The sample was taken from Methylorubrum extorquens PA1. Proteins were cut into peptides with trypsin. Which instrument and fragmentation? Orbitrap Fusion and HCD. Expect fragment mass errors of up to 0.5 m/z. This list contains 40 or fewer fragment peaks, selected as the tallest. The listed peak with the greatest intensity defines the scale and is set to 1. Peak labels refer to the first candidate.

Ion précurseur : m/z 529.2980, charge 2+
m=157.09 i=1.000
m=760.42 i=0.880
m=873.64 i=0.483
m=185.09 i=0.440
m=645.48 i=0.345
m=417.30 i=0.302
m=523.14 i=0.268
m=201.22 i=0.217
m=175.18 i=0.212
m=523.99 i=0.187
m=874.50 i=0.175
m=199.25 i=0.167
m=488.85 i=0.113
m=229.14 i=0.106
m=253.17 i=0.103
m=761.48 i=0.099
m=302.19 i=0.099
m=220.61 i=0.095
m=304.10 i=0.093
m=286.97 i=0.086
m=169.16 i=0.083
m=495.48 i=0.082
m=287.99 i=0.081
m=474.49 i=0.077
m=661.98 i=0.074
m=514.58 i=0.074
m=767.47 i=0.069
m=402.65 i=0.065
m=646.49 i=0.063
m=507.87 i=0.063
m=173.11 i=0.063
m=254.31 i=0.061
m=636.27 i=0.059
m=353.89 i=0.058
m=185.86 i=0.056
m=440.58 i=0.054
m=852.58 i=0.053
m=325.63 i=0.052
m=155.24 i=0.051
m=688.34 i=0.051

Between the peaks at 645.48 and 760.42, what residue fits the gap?
For a gap of 114.94, the match is aspartate (D), with residue mass 115.03.

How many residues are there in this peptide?
The peptide has 9 residues.

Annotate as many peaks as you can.
157.09 a2; 760.42 y6; 873.64 y7; 185.09 b2; 645.48 y5; 417.30 y3; 175.18 y1; 874.50 y7+i; 761.48 y6+i; 304.10 y2; 646.49 y5+i

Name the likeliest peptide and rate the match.
ALIDDILER (99%)

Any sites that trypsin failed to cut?
No missed cleavages.

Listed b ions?
b2.

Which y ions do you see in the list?
y1, y2, y3, y5, y6 and y7.